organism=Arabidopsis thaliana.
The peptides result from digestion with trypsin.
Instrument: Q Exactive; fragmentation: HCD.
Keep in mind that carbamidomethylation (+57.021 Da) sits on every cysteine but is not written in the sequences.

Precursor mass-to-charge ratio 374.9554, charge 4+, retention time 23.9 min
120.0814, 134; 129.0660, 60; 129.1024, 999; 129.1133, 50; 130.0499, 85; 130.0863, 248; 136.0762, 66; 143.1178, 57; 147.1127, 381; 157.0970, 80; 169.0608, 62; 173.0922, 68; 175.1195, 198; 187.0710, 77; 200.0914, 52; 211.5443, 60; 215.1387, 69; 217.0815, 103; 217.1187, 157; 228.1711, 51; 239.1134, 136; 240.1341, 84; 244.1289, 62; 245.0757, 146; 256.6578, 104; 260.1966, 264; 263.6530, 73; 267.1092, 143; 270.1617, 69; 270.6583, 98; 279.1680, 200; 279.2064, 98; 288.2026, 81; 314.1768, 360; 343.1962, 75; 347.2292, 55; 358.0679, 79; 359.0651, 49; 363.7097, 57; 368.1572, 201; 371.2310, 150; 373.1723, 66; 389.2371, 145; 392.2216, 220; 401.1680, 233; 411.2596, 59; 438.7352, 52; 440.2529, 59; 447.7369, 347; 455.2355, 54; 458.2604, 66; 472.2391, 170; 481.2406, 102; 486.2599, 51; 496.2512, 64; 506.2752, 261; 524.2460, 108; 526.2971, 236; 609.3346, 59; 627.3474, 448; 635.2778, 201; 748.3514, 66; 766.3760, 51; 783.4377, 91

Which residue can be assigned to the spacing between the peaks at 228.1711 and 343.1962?
gap=115.0251; residue=aspartate (D); residue mass=115.0269

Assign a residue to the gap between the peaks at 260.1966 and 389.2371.
Gap 129.0405: glutamate (E), residue mass 129.0426.

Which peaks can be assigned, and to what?
y1 +K at 147.1127, y2 +L at 260.1966, y3 +E at 389.2371, y4 +H at 526.2971, y4^2 at 263.6530, y5 +T at 627.3474, y5^2 at 314.1768, y6^2 +V at 363.7097, y7 +G at 783.4377, y7^2 at 392.2216, b2 +VK at 228.1711, b3 +D at 343.1962, b4 +E at 472.2391, b9^2 at 486.2599, y1-H2O at 129.1024, y1-NH3 at 130.0863, y3-H2O at 371.2310, y5-H2O at 609.3346, y8-H2O^2 at 447.7369, internal THE at 368.1572, internal KDE at 373.1723, internal THEL at 481.2406

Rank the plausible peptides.
VKDELEGVTHELK, probability 99%

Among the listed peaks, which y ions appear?
y1, y2, y3, y4, y5, y6 and y7.

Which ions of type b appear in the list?
b2, b3, b4 and b9.

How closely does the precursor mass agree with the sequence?
Referenced to the computed m/z of 374.9543, the error is +2.8 ppm.

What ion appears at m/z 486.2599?
m/z 486.2599: b9^2, the first 9 residues (VKDELEGVT), charge 2+.